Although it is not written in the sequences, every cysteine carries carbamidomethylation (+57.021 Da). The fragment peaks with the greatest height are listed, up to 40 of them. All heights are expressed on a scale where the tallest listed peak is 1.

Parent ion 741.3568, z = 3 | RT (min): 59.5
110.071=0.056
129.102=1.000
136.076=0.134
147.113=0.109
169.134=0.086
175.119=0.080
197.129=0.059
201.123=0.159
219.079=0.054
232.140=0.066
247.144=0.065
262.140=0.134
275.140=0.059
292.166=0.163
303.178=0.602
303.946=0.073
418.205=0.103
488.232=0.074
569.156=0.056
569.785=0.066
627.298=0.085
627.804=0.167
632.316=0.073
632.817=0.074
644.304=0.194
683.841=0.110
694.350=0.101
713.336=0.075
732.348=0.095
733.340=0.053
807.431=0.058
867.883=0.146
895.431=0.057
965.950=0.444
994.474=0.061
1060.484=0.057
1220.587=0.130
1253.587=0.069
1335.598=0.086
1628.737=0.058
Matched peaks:
mz,ion
110.071,H immonium
136.076,Y immonium
175.119,y1
275.140,b2-NH3
292.166,b2
303.178,y2
418.205,y3
644.304,y15 3+
694.350,y5
807.431,y6
867.883,y13 2+
965.950,y15 2+
Best hit: YKPVCNQVECHLYLN[Deamidated]QR - very likely, 90%
Mods: deamidation on N15 | Elemental formula: C96H148N28O29S2 | Calculated mass: 2221.0408 Da | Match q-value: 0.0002 | Measured neutral mass: 2221.049 Da

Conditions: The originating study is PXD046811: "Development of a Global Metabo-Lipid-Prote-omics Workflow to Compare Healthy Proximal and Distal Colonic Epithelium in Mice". Sample from Mus musculus. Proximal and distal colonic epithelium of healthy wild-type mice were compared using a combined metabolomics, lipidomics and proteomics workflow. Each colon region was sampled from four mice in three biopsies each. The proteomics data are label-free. Experimental condition: genotype: wild type; health: healthy. Digestion: trypsin. Fragment spectra were generated by HCD and measured on Q Exactive HF-X.